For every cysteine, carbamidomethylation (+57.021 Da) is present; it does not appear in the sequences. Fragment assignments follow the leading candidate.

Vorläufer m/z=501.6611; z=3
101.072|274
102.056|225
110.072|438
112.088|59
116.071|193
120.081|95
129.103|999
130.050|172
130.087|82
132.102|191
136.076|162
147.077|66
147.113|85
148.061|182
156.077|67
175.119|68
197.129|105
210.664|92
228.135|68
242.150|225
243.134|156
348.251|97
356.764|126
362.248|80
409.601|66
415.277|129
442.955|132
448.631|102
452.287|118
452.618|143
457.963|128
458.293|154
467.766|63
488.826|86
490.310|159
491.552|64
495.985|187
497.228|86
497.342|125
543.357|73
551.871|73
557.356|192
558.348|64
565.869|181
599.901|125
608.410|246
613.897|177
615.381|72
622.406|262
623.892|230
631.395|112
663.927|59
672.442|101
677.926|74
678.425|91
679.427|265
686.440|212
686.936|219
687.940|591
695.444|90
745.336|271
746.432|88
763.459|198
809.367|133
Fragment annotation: 101.072 -> imm(Q) | 110.072 -> imm(H) | 112.088 -> imm(R-NH3) | 129.103 -> b2(2+) | 132.102 -> y1 | 242.150 -> y2-H2O | 243.134 -> y2-NH3 | 362.248 -> b6-NH3(2+) | 488.826 -> b8-NH3(2+) | 495.985 -> parent-NH3(3+) | 497.342 -> b8(2+) | 557.356 -> b9-NH3(2+) | 565.869 -> b9(2+) | 613.897 -> b10-NH3(2+) | 615.381 -> y10-NH3(2+) | 622.406 -> b10(2+) | 623.892 -> y10(2+) | 677.926 -> b11-NH3(2+) | 678.425 -> b11-NH3(2+) M+1 | 679.427 -> y11-NH3(2+) | 686.440 -> b11(2+) | 686.936 -> b11(2+) M+1 | 687.940 -> y11(2+) | 746.432 -> y6-NH3 | 763.459 -> y6
Possible identities:
1. KKTRIIPRHLQL - 99%
Mods: none
Formula: C68H123N23O15
Calculated mass: 1501.9569 Da
Mass error: +3.0 ppm
Cleavages seen: 7 of 11
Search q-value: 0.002
Neutral mass: 1501.961 Da
Peptide ends: one end was not made by the enzyme
Residues whose order the peaks leave open: T3-I6, P7-R8

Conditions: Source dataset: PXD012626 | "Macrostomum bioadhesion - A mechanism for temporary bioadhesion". The sample comes from Macrostomum lignano. Digest: Lys-N. Spectra from Q Exactive, fragmentation method HCD.